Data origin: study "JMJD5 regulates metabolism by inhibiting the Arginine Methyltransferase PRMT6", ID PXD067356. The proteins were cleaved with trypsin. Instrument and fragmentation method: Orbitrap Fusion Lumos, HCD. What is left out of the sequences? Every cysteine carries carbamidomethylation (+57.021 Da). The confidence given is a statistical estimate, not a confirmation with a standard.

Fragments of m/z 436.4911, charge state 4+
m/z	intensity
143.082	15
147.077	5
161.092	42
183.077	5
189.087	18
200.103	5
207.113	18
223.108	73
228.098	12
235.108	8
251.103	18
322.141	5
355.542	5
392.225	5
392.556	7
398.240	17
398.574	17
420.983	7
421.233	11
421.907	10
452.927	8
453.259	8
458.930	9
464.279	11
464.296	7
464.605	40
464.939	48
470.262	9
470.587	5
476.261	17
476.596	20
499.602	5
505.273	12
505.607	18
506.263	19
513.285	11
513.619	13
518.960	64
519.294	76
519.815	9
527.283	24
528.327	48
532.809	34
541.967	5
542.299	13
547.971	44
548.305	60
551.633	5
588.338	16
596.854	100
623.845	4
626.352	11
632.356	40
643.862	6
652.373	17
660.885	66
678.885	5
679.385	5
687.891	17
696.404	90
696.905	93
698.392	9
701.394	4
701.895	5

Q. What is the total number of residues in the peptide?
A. The peptide is 14 residues long.

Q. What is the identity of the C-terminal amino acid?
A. K, lysine.

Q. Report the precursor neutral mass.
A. The neutral mass is 1741.935 Da, from (m/z − 1.00728) × 4.

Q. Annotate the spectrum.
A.
- 464.296: y7++
- 528.327: y8++ +Q
- 596.854: y9++ +H
- 398.240: y9+++
- 660.885: y10++ +Q
- 696.404: y11++ +A
- 464.605: y11+++
- 518.960: y12+++ +Y
- 547.971: y13+++ +S
- 189.087: b2 +TS
- 519.815: y8-NH3++
- 588.338: y9-NH3++
- 652.373: y10-NH3++
- 687.891: y11-NH3++
- 161.092: a2
- 200.103: internal-AQ
- 207.113: internal-YA-CO
- 223.108: internal-SY-CO
- 235.108: internal-YA
- 251.103: internal-SY
- 322.141: internal-SYA
- 398.574: y9+++ M+1
- 464.939: y11+++ M+1
- 519.294: y12+++ M+1
- 548.305: y13+++ M+1
- 696.905: y11++ M+1

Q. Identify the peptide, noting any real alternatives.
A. TSYAQHQQVRQIRK (confidence 99%)

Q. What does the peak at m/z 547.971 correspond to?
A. That's y13+++ at m/z 547.971, in other words the last 13 residues (SYAQHQQVRQIRK), charge 3+.

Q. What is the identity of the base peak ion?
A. The identity of the m/z 596.854 peak is y9++: the last 9 residues (HQQVRQIRK), charge 2+.